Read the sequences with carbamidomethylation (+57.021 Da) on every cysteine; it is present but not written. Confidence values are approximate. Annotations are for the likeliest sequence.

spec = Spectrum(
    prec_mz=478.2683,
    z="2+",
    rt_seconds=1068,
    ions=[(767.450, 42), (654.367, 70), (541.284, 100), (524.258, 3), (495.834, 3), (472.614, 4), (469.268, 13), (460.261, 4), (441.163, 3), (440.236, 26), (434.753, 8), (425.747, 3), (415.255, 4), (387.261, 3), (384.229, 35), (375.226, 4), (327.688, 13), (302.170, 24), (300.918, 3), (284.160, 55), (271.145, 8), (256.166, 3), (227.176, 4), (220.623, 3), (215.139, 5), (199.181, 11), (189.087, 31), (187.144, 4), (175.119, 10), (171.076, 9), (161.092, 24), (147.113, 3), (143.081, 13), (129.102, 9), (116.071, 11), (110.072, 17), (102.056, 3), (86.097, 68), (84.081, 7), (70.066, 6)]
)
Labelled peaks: L/I immonium 86.10, H immonium 110.07, a2 161.09, b2-H2O 171.08, y1 175.12, TL-CO internal 187.14, b2 189.09, LI-CO internal 199.18, TL internal 215.14, LI internal 227.18, y4^2+ 271.15, b3-H2O 284.16, b3 302.17, y5^2+ 327.69, y6-H2O^2+ 375.23, y6^2+ 384.23, a4 387.26, b4 415.26, y7-H2O^2+ 425.75, y7^2+ 434.75, y3 440.24, parent-H2O^2+ 469.27, y4-NH3 524.26, y4 541.28, y5 654.37, y6 767.45
Matches: {"STLITHQR": 0.99}
Modifications: none | Chemical formula: C40H70N14O13 | Calculated monoisotopic mass: 954.5247 Da | Precursor mass error: -2.8 ppm | Observed mass: 954.522 Da | Order taken from the database: H6-Q7

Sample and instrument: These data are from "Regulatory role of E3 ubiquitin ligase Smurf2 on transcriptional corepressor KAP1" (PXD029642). The material is from Homo sapiens. Sample conditions: strain: HEK293T; material: cells; genotype: FLAG-KAP1 overexpression. Protease: trypsin. How were the spectra acquired? On Q Exactive, using HCD.